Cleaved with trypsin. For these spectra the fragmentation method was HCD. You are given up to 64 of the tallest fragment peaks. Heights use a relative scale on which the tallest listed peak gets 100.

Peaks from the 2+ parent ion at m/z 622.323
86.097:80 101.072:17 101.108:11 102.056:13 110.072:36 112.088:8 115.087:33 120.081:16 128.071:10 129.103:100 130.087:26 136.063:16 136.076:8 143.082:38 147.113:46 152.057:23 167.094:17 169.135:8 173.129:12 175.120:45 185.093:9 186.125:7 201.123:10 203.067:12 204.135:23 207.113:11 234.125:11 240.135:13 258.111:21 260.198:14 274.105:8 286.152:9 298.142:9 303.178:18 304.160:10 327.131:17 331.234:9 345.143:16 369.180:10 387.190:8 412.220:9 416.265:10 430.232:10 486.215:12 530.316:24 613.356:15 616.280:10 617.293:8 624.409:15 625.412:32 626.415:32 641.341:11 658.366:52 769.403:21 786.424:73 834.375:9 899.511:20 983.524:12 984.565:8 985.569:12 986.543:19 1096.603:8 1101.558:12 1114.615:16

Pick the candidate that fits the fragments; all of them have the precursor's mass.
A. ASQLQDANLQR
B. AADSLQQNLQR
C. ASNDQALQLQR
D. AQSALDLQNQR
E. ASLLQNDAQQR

B fits best. Match counts for b and y ions: 3 for A, 10 for B, 3 for C, 3 for D and 3 for E.

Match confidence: 99%
Interpreted peaks: 86.097 (Imm-L/I); 101.072 (Imm-Q); 112.088 (Imm-R-NH3); 115.087 (a(2)); 143.082 (b(2)); 175.120 (y(1)); 258.111 (b(3)); 274.105 (int(ADS)); 286.152 (y(2)-NH3); 303.178 (y(2)); 327.131 (b(4)-H2O); 345.143 (b(4)); 387.190 (int(ADSL)); 416.265 (y(3)); 641.341 (y(5)-NH3); 658.366 (y(5)); 769.403 (y(6)-NH3); 786.424 (y(6)); 899.511 (y(7)); 986.543 (y(8))